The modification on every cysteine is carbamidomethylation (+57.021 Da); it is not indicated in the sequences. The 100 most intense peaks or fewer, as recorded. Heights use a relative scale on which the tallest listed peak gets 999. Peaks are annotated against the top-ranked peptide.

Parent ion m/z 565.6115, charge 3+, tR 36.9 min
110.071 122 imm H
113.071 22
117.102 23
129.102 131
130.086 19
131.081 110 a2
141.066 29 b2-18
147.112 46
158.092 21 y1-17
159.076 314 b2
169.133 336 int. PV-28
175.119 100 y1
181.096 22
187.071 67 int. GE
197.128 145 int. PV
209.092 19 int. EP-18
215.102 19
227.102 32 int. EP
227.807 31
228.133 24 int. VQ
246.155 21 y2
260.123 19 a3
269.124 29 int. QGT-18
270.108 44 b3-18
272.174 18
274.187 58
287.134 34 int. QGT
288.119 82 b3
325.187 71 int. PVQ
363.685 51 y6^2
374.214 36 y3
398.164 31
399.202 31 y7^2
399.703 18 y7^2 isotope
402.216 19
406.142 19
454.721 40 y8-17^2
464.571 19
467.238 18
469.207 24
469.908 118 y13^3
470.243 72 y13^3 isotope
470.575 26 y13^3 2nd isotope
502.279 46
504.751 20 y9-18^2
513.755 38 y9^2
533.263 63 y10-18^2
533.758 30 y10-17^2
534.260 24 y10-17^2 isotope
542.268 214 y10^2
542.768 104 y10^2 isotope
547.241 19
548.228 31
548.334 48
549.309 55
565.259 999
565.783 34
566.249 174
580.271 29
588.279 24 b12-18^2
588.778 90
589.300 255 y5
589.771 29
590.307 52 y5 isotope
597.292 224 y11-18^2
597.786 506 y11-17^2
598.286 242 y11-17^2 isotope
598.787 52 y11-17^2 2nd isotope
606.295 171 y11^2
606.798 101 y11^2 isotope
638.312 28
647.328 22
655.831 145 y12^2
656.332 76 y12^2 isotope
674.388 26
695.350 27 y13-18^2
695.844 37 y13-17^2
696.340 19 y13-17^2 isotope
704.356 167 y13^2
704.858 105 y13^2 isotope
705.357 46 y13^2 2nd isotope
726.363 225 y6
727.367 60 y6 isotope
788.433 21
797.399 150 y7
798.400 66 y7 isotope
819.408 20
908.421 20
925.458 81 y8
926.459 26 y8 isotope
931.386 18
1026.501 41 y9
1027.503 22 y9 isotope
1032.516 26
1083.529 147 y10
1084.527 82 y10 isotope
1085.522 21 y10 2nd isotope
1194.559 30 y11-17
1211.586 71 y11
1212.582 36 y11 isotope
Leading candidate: TGEPVQGTQAHSQQAR - near certain, 99%
Modifications: none
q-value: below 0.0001
Precursor neutral mass: 1693.813 Da

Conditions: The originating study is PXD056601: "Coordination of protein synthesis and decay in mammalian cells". Source organism: Mus musculus. Protein cleavage by trypsin. Fragmentation by HCD; spectra measured on Orbitrap Exploris 480.